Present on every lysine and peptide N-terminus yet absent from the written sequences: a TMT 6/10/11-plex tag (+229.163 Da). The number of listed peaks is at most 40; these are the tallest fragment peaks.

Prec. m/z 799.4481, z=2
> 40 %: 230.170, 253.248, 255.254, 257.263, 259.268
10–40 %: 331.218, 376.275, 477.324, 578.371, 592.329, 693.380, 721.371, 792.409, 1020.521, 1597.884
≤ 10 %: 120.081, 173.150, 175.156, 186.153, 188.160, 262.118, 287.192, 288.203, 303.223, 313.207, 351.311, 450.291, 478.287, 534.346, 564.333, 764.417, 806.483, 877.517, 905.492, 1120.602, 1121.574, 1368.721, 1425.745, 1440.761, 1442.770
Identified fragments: [(376.28, "y1 +K"), (477.32, "y2 +T"), (578.37, "y3 +T"), (806.48, "y5 +LD"), (877.52, "y6 +A"), (1120.60, "y8 +NE"), (331.22, "b1 +T"), (478.29, "b2 +F"), (592.33, "b3 +N"), (721.37, "b4 +E"), (792.41, "b5 +A"), (905.49, "b6 +L"), (1020.52, "b7 +D"), (1121.57, "b8 +T"), (303.22, "a1"), (450.29, "a2"), (564.33, "a3"), (693.38, "a4"), (764.42, "a5"), (1597.88, "p"), (120.08, "immonium F"), (230.17, "tag ion")]
Proposed sequence: TFNEALDTTK, 0.99
Mods: only the fixed ones | Mass error: +3.2 ppm | Intensity explained: 46% | Backbone bonds with an ion: 9 of 9 | From protein: Phosphoglycerate kinase (KIW84_010283, A0A9D5B9J8) | Protein positions: 381-390 | Residues the ladder does not order: none

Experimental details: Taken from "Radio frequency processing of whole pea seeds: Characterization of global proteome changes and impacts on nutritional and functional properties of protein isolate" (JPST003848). Material from Lathyrus oleraceus subsp. oleraceus was analysed. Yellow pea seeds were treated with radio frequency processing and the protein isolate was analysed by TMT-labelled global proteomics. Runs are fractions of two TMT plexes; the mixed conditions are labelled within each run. Recorded for this sample: material: seed protein isolate. Enzyme: trypsin. Acquisition instrument: Q Exactive.